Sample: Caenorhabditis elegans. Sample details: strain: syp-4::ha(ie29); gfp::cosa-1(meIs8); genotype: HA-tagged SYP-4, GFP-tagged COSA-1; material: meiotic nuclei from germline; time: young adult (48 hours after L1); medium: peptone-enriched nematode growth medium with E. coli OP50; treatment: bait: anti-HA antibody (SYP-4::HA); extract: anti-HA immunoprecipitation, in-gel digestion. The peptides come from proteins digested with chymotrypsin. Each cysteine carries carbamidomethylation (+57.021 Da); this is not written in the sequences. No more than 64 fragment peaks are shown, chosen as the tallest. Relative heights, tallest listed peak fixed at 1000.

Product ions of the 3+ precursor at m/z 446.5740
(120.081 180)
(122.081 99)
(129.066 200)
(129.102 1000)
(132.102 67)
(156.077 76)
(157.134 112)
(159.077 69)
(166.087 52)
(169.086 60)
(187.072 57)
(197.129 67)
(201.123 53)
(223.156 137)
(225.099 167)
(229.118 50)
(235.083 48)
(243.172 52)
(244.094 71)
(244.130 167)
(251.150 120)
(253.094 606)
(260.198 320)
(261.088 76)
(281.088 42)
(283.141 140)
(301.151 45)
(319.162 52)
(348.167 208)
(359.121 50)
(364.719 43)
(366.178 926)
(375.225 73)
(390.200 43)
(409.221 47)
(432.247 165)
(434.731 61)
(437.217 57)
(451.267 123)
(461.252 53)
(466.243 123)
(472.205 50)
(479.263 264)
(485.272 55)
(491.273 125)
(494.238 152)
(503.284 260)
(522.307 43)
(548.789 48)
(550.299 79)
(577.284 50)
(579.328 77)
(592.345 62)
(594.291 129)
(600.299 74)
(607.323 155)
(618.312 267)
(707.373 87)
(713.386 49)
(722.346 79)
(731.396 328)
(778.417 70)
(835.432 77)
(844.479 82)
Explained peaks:
  132.10 y1+
  260.20 y2+
  375.23 y3+
  432.25 y4+
  503.28 y5+
  618.31 y6+
  731.40 y7+
  844.48 y8+
  491.27 y9++
  548.79 y10++
  129.07 b2+
  494.24 b5+
  607.32 b6+
  835.43 b8+
  243.17 y2-NH3+
  485.27 y5-H2O+
  600.30 y6-H2O+
  713.39 y7-H2O+
  466.24 a5+
  579.33 a6+
  244.09 internal-DAG
  301.15 internal-GDK
  359.12 internal-DAGD
  366.18 internal-IDH
  437.22 internal-AIDH
  479.26 internal-IDHI
Best candidate: GAIDHILDAGDKL - 0.99
Modifications: none | Theoretical neutral mass: 1336.6987 Da | Precursor mass error: +1.1 ppm | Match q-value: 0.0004 | Measured neutral mass: 1336.700 Da | Stretches of unproven order: G1-A2